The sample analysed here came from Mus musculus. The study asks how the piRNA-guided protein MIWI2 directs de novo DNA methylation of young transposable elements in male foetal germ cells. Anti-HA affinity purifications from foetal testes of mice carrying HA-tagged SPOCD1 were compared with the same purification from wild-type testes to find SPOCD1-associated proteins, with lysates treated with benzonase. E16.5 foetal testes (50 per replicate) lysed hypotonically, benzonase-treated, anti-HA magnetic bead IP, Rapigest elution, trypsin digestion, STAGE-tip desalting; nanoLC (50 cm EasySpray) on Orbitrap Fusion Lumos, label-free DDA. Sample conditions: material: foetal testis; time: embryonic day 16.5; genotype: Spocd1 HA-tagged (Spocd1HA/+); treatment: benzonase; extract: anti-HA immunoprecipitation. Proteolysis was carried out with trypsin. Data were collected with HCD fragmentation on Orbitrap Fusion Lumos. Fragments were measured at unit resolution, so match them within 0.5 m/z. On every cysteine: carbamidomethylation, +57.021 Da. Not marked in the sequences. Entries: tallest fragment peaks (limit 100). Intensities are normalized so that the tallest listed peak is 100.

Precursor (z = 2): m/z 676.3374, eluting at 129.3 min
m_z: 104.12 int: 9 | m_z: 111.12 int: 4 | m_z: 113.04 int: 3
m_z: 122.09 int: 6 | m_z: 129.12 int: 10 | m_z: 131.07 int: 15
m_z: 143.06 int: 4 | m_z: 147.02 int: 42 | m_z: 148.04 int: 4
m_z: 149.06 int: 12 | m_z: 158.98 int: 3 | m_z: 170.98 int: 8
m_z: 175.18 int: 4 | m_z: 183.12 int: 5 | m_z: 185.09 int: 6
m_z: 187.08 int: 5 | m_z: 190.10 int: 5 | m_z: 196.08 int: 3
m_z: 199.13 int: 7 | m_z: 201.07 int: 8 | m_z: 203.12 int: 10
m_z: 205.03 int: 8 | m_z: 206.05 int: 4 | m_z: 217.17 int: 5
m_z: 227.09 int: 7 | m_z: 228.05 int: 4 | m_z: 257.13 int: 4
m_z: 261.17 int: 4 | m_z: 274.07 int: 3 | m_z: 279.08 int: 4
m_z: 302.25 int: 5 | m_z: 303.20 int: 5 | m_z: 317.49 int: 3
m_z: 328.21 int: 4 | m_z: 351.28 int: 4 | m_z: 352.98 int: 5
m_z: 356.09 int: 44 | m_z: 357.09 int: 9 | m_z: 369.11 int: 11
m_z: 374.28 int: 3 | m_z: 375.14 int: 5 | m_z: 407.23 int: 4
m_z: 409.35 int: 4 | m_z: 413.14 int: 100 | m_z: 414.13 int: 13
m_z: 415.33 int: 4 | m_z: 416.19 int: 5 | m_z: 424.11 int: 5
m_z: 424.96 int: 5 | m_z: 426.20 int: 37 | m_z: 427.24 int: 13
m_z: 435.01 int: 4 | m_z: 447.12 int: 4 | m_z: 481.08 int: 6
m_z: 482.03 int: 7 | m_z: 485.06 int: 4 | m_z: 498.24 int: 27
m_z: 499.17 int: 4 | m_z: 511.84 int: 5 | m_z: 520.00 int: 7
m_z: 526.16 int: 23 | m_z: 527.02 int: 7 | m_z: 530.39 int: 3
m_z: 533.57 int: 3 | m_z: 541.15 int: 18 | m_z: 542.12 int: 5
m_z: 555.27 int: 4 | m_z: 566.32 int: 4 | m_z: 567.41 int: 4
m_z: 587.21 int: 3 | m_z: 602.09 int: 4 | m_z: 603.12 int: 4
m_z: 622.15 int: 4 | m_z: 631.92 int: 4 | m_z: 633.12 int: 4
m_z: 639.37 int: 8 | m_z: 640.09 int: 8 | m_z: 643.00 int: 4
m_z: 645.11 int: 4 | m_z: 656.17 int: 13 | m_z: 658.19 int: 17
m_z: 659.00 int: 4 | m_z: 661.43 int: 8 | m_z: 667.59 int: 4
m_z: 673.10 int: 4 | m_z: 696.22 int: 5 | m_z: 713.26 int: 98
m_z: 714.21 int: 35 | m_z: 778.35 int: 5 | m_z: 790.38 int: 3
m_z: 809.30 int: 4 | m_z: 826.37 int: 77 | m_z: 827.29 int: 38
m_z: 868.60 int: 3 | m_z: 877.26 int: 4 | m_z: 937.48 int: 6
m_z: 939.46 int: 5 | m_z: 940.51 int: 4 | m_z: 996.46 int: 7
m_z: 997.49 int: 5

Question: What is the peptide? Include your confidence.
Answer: (pyro)-QLMGLLGDDGPPR
Confidence in the match: 99%

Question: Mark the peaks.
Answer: 104.12: imm(M), 175.18: y1, 328.21: a3, 356.09: b3, 357.09: b3 isotope, 369.11: y3, 413.14: b4, 414.13: b4 isotope, 426.20: y4, 427.24: y4 isotope, 498.24: a5, 526.16: b5, 527.02: b5 isotope, 541.15: y5, 542.12: y5 isotope, 639.37: b6, 656.17: y6, 713.26: y7, 714.21: y7 isotope, 809.30: y8-NH3, 826.37: y8, 827.29: y8 isotope, 939.46: y9, 996.46: y10, 997.49: y10 isotope

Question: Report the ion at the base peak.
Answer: mz=413.14; ion=b4; description=the first 4 residues (QLMG), charge 1+